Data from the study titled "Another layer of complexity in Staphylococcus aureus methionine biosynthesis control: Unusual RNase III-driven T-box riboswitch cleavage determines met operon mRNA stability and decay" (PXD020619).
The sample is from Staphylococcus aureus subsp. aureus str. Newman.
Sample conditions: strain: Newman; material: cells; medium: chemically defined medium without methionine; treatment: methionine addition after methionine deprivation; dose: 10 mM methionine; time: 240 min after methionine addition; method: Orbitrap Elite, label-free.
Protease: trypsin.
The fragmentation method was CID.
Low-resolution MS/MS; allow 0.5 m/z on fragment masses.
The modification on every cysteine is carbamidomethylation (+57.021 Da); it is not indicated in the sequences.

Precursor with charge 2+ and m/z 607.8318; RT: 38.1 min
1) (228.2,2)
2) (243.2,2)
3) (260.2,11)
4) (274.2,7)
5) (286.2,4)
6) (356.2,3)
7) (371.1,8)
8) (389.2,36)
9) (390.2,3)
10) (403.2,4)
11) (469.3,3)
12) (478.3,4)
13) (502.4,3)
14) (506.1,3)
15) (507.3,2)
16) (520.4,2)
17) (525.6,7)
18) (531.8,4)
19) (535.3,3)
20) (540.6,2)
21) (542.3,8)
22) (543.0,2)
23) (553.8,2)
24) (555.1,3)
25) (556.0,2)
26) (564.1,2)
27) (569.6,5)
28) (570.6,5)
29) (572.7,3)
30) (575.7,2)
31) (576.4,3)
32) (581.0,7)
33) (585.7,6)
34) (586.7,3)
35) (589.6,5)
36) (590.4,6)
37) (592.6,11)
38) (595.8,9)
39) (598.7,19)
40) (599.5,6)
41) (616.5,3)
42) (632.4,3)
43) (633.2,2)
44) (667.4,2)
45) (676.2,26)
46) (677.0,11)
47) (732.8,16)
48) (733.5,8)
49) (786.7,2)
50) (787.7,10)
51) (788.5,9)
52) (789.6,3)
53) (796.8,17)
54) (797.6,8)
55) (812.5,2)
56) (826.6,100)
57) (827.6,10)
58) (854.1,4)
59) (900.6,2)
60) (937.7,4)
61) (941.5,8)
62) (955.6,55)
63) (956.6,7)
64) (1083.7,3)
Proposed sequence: MKEPLNVEVR (0.99)
PTMs: none
Chemical formula: C52H91N15O16S
Matched intensity: 53%
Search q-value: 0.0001
Precursor neutral mass: 1213.649 Da
Residues the ladder does not order: P4-L5, V9-R10
Interpreted peaks: 274.2 y2 +VR; 403.2 y3 +E; 502.4 y4 +V; 616.5 y5 +N; 826.6 y7 +PL; 955.6 y8 +E; 478.3 y8^2; 1083.7 y9 +K; 542.3 y9^2; 260.2 b2 +MK; 389.2 b3 +E; 812.5 b7; 941.5 b8 +E; 243.2 b2-NH3; 598.7 precursor-H2O^2; 390.2 b3 isotope; 827.6 y7 isotope; 956.6 y8 isotope